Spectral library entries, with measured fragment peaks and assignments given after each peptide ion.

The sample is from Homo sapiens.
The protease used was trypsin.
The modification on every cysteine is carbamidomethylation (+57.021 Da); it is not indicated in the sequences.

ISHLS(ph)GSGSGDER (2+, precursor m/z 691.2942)
1381.574 = 999 "precursor"
1283.598 = 463
1109.475 = 11 "b12-H3PO4"
1080.441 = 14
1078.411 = 20 "b11"
1044.412 = 27 "y10"
981.454 = 13
946.454 = 13
945.380 = 17 "b10-H2O"
932.302 = 12
931.313 = 16 "y9"
878.295 = 17
834.365 = 16
833.338 = 21 "y9-H3PO4"
832.022 = 21
764.719 = 12
764.350 = 18
764.327 = 34 "y8"
738.341 = 15
720.282 = 31
698.329 = 11
682.284 = 79 "precursor-H2O++"
675.273 = 34 "b6"
662.073 = 17
643.786 = 27
641.768 = 27
635.259 = 60
635.242 = 30
634.754 = 28 "y12++"
633.307 = 27
625.747 = 26 "y12-H2O++"
620.266 = 19 "y6"
591.727 = 38
591.235 = 141 "y11++"
590.757 = 26
586.264 = 53
582.228 = 28 "y11-H2O++"
580.226 = 30
568.250 = 32
542.743 = 32
520.292 = 15 "b5-H3PO4"
513.132 = 13
433.255 = 19 "b4-H2O"
417.124 = 28
338.184 = 36 "b3"
321.159 = 32
302.178 = 25
292.184 = 26
Assignment confidence: fairly confident

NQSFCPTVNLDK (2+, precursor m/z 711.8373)
1422.665 = 999 "precursor"
1406.560 = 131
1387.627 = 488
1191.626 = 50
1181.598 = 47
1180.566 = 807 "y10"
1179.544 = 51
1163.556 = 52 "y10-NH3"
1093.568 = 67
1093.536 = 318 "y9"
1038.524 = 45
946.471 = 360 "y8"
946.461 = 292
922.404 = 46
907.414 = 70
786.434 = 893 "y7"
775.360 = 64
769.436 = 58
769.405 = 53 "y7-NH3"
767.312 = 63
696.360 = 61
695.335 = 145
685.808 = 63
657.335 = 83
654.814 = 161 "y11++"
645.814 = 74 "y11-H2O++"
640.338 = 72
640.236 = 46
628.288 = 62
619.229 = 56 "b5-H2O"
615.287 = 47
603.772 = 91
603.287 = 59
602.208 = 59
589.783 = 51
588.337 = 196 "y5"
582.288 = 59
580.764 = 79
546.258 = 163
546.247 = 60
523.203 = 75
516.163 = 46
494.240 = 77
489.269 = 138 "y4"
477.212 = 92 "b4"
474.744 = 83
474.241 = 73
473.735 = 48 "y8++"
460.199 = 74
460.185 = 72 "b4-NH3"
460.167 = 51
459.227 = 46
459.204 = 83 "b4-H2O"
443.177 = 70
443.159 = 63
441.214 = 73
375.221 = 64 "y3"
364.166 = 65
338.184 = 152
313.130 = 87
312.134 = 46 "b3-H2O"
295.109 = 50
262.143 = 69 "y2"
243.109 = 150 "b2"
Assignment confidence: confident

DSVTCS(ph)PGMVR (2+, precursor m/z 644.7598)
1290.500 = 639
1270.495 = 376
1189.606 = 317
1086.525 = 88
1048.358 = 109
987.398 = 234
987.374 = 790 "y8"
952.329 = 84
891.429 = 84
890.404 = 133 "y8-H3PO4 M+1"
889.401 = 119 "y8-H3PO4"
886.330 = 361 "y7"
794.412 = 81
789.357 = 167
788.347 = 148 "y7-H3PO4"
768.869 = 114
756.308 = 95
726.304 = 238 "y6"
725.423 = 91
715.296 = 96
710.285 = 96
697.353 = 96
666.290 = 111
636.285 = 99
626.755 = 118
617.280 = 79
614.224 = 92
612.312 = 103
596.766 = 999
595.271 = 289
588.252 = 83
583.236 = 97
567.786 = 115
567.297 = 91
560.145 = 104
559.305 = 238 "y5"
556.792 = 85
550.765 = 107
547.780 = 161
543.732 = 152 "y9++"
536.251 = 82
524.690 = 124
518.806 = 78
518.748 = 119
506.245 = 122
494.190 = 297 "y8++"
487.203 = 96
483.744 = 107
473.263 = 114
472.743 = 111
465.586 = 93
461.205 = 87
449.230 = 99
443.668 = 98 "y7++"
403.205 = 101
403.179 = 93 "b4"
400.669 = 83
399.704 = 105
395.233 = 96
385.242 = 84
339.167 = 88
274.189 = 83 "y2"
274.142 = 84 "a3"
262.089 = 115
Assignment confidence: confident